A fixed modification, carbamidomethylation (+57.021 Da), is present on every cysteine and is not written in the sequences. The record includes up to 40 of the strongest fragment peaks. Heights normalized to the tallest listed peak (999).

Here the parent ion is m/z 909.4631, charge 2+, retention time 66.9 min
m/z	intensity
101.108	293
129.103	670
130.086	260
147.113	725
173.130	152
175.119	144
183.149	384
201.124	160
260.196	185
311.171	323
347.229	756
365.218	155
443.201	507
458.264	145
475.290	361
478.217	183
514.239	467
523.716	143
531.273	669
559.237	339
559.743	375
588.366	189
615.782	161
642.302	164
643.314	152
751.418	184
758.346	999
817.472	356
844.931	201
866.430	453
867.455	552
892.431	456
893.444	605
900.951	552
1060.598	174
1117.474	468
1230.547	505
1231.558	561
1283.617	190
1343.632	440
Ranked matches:
1. NRGDSIDQCALIQSIK - firm
Mods: only the fixed ones | Molecular formula: C74H128N24O27S | Monoisotopic mass: 1816.9101 Da | Mass error: +0.8 ppm | Share of listed intensity explained: 63% | Cleavages seen: 10 of 15 | Precursor neutral mass: 1816.912 Da | Peptide ends: one end was not made by the enzyme | Order not shown by the fragments: N1-D4, S5-I6, Q8-C9
Peak assignments:
101.108  imm. K
129.103  y1-H2O
130.086  y1-NH3
147.113  y1
173.130  int(SI-CO)
201.124  int(SI)
260.196  y2
347.229  y3
443.201  b4
458.264  y4-NH3
475.290  y4
523.716  b9++
559.237  b10++
559.743  b10++ iso1
588.366  y5
615.782  b11++
643.314  b6
758.346  b7
900.951  precursor-NH3++
1060.598  y9
1117.474  b10
1230.547  b11
1231.558  b11 iso1
1343.632  b12

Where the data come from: The sample under study is from Homo sapiens. Label-free global proteomics of surgically resected meningioma tissue and non-tumor controls (dura and arachnoid mater) from individual patients, analysed by WHO grade and radiological parameters to find prognostic markers. This deposit contains a single run from a meningioma tissue sample. The sample: material: brain tumor tissue; clinical group: meningioma. Protease: trypsin. Setup: Q Exactive, HCD.